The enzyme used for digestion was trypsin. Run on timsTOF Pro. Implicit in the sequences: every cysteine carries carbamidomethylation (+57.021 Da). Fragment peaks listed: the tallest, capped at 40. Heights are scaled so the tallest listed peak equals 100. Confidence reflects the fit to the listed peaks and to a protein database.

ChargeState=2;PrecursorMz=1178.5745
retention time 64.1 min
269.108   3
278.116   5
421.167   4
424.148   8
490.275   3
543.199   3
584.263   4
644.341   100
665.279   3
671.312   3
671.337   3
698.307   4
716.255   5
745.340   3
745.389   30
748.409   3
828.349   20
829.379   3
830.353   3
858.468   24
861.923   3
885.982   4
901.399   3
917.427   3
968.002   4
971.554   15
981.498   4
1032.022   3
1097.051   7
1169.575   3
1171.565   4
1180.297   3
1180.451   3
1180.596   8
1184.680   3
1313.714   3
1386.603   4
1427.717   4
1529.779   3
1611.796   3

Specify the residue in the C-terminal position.
Arginine (R)

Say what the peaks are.
490.28 y4, 644.34 y6 +PG, 745.39 y7 +T, 858.47 y8 +L, 971.55 y9 +I, 1184.68 y11 +NV, 1313.71 y12 +E, 1097.05 y19²⁺, 424.15 b3 +YME, 828.35 b6 +YQL, 1611.80 b13, 1169.58 parent-H2O²⁺, 421.17 internal EYQ

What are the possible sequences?
YMEYQLTNENVILTPGPAFR
ID confidence: 99%